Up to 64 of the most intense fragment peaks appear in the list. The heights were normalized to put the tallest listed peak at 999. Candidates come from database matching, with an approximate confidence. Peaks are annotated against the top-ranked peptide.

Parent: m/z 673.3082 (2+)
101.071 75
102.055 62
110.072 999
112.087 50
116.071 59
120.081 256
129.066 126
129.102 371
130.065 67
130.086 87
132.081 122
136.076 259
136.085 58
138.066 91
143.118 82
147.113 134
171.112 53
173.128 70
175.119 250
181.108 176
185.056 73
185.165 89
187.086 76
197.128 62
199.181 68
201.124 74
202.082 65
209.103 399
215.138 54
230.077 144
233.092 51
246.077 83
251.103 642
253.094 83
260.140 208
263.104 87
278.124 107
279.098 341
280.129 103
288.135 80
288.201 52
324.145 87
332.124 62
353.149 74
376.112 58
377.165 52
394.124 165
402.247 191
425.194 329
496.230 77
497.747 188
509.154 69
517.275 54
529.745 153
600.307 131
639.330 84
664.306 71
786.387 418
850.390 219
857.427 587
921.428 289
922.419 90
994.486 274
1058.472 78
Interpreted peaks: 110.072: imm H | 112.087: imm R-NH3 | 175.119: y1 | 260.140: a2 | 288.135: b2 | 288.201: y2 | 324.145: y5-NH3(2+) | 402.247: y3 | 425.194: b3 | 496.230: b4 | 497.747: y8-CH4SO(2+) | 517.275: y4 | 529.745: y8(2+) | 600.307: y5-CH4SO | 664.306: y5 | 786.387: y6-CH4SO | 850.390: y6 | 857.427: y7-CH4SO | 921.428: y7 | 994.486: y8-CH4SO | 1058.472: y8
Sequences that fit:
  TWHAWM(+15.99)DNIR: 99%
Modified residues: oxidation on M6; Molecular formula: C60H84N18O16S; Theoretical neutral mass: 1344.6033 Da; Precursor mass error: -1.1 ppm; Intensity explained: 47%; Cleavages seen: 8 of 9; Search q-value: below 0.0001; Source protein: Valine--tRNA ligase (VARS1, P26640); Protein's organism: Homo sapiens; Order taken from the database: T1-W2

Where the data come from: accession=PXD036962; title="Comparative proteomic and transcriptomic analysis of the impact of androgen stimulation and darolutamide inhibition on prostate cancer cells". Material from Homo sapiens was analysed. Recorded for this sample: strain: VCaP; material: prostate cancer cell line. Proteins were digested with trypsin. Note that the data were acquired on Q Exactive Plus with HCD fragmentation.